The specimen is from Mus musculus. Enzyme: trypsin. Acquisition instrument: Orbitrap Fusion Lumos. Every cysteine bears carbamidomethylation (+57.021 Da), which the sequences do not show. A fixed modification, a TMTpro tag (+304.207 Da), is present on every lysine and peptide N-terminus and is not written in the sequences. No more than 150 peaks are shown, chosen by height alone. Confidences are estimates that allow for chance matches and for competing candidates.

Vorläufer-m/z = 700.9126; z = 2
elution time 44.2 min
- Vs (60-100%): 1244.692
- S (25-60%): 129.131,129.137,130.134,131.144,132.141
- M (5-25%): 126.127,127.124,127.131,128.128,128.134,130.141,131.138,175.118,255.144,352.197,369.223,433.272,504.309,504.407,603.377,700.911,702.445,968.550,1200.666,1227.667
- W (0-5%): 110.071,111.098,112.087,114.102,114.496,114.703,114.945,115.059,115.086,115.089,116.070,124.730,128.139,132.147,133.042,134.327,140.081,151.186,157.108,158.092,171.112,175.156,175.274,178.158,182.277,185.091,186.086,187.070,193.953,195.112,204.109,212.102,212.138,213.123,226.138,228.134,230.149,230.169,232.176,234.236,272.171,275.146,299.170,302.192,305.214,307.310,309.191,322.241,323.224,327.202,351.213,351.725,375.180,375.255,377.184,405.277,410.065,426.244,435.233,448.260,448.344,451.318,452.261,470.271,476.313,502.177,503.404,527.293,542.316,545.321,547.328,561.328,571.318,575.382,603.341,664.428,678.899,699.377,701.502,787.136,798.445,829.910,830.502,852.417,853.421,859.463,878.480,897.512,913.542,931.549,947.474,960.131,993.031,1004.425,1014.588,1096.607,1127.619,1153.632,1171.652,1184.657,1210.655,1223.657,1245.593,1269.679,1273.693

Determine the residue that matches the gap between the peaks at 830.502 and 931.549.
A gap of 101.047 fits threonine (T), residue mass 101.048.

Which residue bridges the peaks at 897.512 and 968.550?
The separation is 71.038, consistent with alanine (A) at residue mass 71.037.

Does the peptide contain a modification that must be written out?
None.

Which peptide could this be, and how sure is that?
QAVVQTTPPR
Confidence: 0.99

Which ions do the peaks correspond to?
mz,ion
175.118,y1+
272.171,y2+
369.223,y3+
470.271,y4+
571.318,y5+
798.445,y7+
897.512,y8+
968.550,y9+
433.272,b1+
504.309,b2+
603.377,b3+
830.502,b5+
931.549,b6+
157.108,y1-H2O+
158.092,y1-NH3+
255.144,y2-NH3+
351.213,y3-H2O+
352.197,y3-NH3+
452.261,y4-H2O+
913.542,b6-H2O+
1014.588,b7-H2O+
405.277,a1+
476.313,a2+
575.382,a3+
700.911,prec++
327.202,internal VVQ
112.087,imm R-NH3
305.214,tag ion
126.127,tag reporter
127.124,tag reporter
127.131,tag reporter
128.128,tag reporter
128.134,tag reporter
128.139,tag reporter
129.131,tag reporter
129.137,tag reporter
130.134,tag reporter
130.141,tag reporter
131.138,tag reporter
131.144,tag reporter
132.141,tag reporter
132.147,tag reporter

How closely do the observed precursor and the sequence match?
Theoretical m/z = 700.9127, thus error = -0.1 ppm.

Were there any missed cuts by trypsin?
None.